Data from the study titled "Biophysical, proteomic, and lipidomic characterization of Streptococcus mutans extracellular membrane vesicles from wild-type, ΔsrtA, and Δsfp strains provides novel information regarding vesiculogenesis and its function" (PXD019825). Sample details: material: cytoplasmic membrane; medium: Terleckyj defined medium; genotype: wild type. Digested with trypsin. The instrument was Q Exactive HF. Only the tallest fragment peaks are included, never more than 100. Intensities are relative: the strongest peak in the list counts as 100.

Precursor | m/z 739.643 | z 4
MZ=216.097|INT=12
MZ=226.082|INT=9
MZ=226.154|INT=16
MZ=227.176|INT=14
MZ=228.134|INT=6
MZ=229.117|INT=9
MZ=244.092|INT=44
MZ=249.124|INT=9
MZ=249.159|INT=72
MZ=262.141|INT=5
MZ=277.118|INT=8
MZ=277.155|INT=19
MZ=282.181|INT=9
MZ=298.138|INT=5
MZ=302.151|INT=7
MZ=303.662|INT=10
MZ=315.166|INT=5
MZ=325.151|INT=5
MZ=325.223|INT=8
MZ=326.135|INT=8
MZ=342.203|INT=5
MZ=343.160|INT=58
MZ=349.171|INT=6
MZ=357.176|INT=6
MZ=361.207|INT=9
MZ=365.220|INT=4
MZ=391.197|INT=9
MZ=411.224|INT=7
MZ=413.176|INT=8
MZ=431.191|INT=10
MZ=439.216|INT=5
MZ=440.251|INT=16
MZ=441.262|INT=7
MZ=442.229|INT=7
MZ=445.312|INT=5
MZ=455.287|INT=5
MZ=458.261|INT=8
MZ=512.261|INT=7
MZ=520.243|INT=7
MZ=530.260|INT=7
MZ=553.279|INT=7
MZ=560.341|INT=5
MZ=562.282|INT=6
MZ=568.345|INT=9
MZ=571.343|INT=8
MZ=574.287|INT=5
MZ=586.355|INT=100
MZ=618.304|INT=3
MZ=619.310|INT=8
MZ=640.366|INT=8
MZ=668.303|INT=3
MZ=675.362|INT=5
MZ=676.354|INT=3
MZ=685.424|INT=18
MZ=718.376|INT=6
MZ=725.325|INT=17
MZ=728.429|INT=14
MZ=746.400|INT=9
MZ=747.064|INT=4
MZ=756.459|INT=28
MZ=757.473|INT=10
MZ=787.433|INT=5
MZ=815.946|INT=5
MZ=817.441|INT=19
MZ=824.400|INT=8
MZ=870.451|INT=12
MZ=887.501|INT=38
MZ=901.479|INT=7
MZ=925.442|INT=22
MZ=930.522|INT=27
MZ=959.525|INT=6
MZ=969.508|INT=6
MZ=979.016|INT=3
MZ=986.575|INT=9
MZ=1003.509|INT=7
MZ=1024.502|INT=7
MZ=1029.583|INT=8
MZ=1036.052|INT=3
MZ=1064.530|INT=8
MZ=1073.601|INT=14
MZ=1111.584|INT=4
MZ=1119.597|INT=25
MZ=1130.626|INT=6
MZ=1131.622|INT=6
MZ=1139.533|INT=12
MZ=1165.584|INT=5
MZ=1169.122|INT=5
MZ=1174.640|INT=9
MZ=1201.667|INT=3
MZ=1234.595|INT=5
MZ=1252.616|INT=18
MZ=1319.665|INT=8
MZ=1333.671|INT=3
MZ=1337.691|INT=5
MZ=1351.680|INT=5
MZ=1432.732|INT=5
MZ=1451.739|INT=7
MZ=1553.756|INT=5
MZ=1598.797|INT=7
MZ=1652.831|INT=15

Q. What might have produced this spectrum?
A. YLNEVVPALTEKFNYTSVMAVPKVDK
Estimated probability: 99%
Next best: n/a

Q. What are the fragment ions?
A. 249.159 a(2)+, 262.141 y(2)+, 277.155 b(2)+, 282.181 internal PAL, 302.151 internal VMA, 325.151 internal NEV-H2O, 325.223 internal VPK, 343.160 internal NEV, 357.176 internal LNE, 361.207 y(3)+, 391.197 b(3)+, 440.251 internal PKVD, 442.229 internal NEVV, 520.243 b(4)+, 553.279 internal KFNY, 568.345 y(5)-H2O+, 586.355 y(5)+, 619.310 b(5)+, 640.366 internal PALTEK, 685.424 y(6)+, 718.376 b(6)+, 756.459 y(7)+, 887.501 y(8)+, 979.016 y(17)++, 986.575 y(9)+, 1073.601 y(10)+, 1119.597 y(20)++, 1169.122 y(21)++, 1174.640 y(11)+, 1337.691 y(12)+, 1451.739 y(13)+, 1598.797 y(14)+
Apparently also in the isolation window: EFATVLAALNVDSK, 2+, precursor 739.40. Ions: 277.118 b(2)+, 349.171 y(3)+, 562.282 y(5)+, 675.362 y(6)+, 746.400 y(7)+, 817.441 y(8)+, 930.522 y(9)+